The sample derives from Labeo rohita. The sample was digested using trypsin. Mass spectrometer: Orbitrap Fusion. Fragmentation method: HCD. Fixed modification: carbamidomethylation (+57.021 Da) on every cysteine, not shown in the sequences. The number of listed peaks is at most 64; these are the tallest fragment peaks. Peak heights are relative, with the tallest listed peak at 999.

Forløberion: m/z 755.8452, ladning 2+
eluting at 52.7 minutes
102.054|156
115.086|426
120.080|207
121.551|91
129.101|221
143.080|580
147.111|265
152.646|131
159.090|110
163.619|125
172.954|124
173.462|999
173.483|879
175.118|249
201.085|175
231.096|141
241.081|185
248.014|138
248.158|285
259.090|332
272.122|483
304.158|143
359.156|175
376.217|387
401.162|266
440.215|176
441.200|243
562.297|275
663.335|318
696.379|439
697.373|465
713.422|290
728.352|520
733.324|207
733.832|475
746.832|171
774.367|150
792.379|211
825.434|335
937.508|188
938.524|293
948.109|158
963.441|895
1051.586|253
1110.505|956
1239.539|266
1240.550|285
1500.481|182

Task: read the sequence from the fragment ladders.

Precursor at m/z 755.8452 and 2+, hence neutral mass 1509.676 Da.

The y-ion series, read from the C-terminus, with a start of 19.018 (water plus a proton):
y1 147.111: +128.093 = K
y2 248.158: +101.047 = T
y(n) 376.217: +128.059 = a gap that could be Q, or A + G
y(n) 562.297: +186.080 = W
y(n) 663.335: +101.038 = T
y(n) 792.379: +129.044 = E
y(n) 963.441: +171.062 = a gap that could be G + N
y(n) 1110.505: +147.064 = F
y(n) 1239.539: +129.034 = E
From the last y ion to the whole peptide (MH+): 271.14 = a gap that could be D + R

b ions: N-terminus first, starting mass one proton (1.007):
b2 143.080: +142.073 = a mass that would fit A + A
b3 272.122: +129.042 = E
b4 401.162: +129.040 = E

Putting the steps together: [142.073]EEF[171.062]ETW[128.059]TK. This is not a full sequence.

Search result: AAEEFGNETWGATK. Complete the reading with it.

AA accounts for the 142.073 gap (calc. 142.074).
GN accounts for the 171.062 gap (calc. 171.064).
GA accounts for the 128.059 gap (calc. 128.059).
The peptide's calculated mass is 1509.674 Da.

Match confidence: high
Fragment annotation: 147.111 y1, 248.158 y2, 376.217 y4, 562.297 y5, 663.335 y6, 792.379 y7, 963.441 y9, 1110.505 y10, 1239.539 y11, 143.080 b2, 272.122 b3, 401.162 b4, 129.101 y1-H2O, 774.367 y7-H2O, 115.086 a2, 746.832 parent-H2O²⁺, 102.054 E immonium, 120.080 F immonium, 159.090 W immonium, 1240.550 y11 M+1